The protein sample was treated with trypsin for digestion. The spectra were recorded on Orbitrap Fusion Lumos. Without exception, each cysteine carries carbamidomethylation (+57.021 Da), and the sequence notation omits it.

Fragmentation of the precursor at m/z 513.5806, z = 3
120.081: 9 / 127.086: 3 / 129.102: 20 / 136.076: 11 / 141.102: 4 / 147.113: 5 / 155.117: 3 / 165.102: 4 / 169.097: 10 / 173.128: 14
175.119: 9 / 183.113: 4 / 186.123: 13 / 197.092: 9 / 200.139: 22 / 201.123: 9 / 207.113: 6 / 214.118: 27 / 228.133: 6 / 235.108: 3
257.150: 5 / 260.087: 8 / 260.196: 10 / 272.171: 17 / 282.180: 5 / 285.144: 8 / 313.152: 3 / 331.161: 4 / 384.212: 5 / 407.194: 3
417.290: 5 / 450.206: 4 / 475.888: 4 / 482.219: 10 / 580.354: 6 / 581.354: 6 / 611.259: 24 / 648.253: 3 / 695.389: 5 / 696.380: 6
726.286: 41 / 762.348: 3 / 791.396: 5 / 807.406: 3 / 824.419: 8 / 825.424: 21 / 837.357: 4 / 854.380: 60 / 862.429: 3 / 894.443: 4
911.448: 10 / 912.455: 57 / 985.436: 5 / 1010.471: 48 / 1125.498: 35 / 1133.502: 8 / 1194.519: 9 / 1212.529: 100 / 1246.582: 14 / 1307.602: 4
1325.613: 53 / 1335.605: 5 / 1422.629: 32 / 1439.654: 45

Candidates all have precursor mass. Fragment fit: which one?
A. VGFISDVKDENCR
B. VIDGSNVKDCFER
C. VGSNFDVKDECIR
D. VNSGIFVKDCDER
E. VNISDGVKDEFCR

It is E, VNISDGVKDEFCR.

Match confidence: 99%
Peaks accounted for:
y10	1212.529
y6	854.380
y11	1325.613
y8	1010.471
y12	1439.654
y5	726.286
y9	1125.498
y12-NH3	1422.629
b2	214.118
y4	611.259
int(NI-CO)	200.139
int(IS-CO)	173.128
a2	186.123
y3	482.219
b9-NH3	911.448
b2-NH3	197.092
int(IS)	201.123
y1	175.119
imm. F	120.081
y10-H2O	1194.519
int(SDG)	260.087
int(NI)	228.133
int(IS-H2O)	183.113
y11-H2O	1307.602
y6-NH3	837.357